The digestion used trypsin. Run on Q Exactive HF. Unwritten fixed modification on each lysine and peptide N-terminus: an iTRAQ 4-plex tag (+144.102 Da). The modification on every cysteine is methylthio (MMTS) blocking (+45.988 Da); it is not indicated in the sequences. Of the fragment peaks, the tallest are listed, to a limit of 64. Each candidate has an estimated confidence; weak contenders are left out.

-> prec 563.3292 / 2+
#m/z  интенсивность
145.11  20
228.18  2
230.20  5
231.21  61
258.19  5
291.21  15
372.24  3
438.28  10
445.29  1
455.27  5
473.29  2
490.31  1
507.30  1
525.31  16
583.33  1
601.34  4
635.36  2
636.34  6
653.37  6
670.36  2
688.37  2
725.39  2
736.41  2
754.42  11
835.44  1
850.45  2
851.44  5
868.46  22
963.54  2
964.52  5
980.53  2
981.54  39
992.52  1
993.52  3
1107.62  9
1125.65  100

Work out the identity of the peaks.
145.11 = whole tag, 230.20 = a1, 258.19 = b1, 291.21 = y1, 372.24 = b2, 438.28 = y2, 445.29 = a3, 455.27 = b3-H2O, 473.29 = b3, 507.30 = y3-H2O, 525.31 = y3, 583.33 = b4-H2O, 601.34 = b4, 635.36 = y4-H2O, 636.34 = y4-NH3, 653.37 = y4, 670.36 = b5-H2O, 688.37 = b5, 736.41 = y5-H2O, 754.42 = y5, 835.44 = b6, 850.45 = y6-H2O, 851.44 = y6-NH3, 868.46 = y6, 1125.65 = p

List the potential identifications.
LNTQSFK
Confidence in the match: 0.99

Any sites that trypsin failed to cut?
No.

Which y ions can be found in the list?
y1, y2, y3, y4, y5 and y6.

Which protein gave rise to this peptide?
Cupin type-1 domain-containing protein (TRITD_4Bv1G004760, A0A9R0W6U3, Triticum turgidum), residues 421 to 427 (shared; other genes: 7).

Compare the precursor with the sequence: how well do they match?
The m/z should be 563.3289 in theory, so the error is +0.4 ppm.